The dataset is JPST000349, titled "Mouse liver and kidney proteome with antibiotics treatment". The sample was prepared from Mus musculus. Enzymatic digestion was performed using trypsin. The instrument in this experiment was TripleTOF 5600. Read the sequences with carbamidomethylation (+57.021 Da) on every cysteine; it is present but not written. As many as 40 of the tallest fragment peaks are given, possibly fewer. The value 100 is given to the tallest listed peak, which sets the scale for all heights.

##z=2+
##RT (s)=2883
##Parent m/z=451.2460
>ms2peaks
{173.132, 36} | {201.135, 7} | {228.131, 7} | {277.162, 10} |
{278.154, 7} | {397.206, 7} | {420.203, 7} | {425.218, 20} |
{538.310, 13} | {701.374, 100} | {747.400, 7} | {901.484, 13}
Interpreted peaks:
701.374: y5
425.218: y3
901.484: prec
538.310: y4
278.154: y2
What it could be:
1) SIYLFMK	99%
Formula: C44H68N8O10S
Theoretical neutral mass: 900.4779 Da
Organism: Mus musculus